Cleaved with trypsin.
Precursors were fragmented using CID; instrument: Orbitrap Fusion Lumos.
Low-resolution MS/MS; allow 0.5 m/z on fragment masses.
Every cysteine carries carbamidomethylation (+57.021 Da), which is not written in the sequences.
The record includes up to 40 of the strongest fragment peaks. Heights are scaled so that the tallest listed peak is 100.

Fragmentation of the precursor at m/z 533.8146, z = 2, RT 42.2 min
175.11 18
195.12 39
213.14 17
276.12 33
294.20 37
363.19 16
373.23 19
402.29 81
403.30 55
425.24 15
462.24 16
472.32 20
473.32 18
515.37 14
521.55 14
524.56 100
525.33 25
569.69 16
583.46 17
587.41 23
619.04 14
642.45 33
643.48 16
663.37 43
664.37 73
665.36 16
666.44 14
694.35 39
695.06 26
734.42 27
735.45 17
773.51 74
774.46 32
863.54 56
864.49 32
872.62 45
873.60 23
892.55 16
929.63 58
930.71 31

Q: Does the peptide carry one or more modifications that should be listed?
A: Nope.

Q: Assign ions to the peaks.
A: p-18^2 524.56, y7 773.51, y9 929.63, y8 872.62, b2 195.12, b3 294.20, y6 642.45, b3-18 276.12, y7 iso1 774.46, y9 iso1 930.71, y8 iso1 873.60, y4 472.32, y1 175.11, b9 892.55, y6 iso1 643.48, b4 425.24

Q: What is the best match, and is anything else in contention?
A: HGVMGLALIR
Probability: 0.99

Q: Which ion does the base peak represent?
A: At m/z 524.56 the ion is p-18^2, which denotes the whole peptide after loss of water.

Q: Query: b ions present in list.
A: b2, b3, b4 and b9.

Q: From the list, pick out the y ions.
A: y1, y4, y6, y7, y8 and y9.

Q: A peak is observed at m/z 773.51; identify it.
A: The peak at m/z 773.51 comes from y7, that is, the last 7 residues (MGLALIR), charge 1+.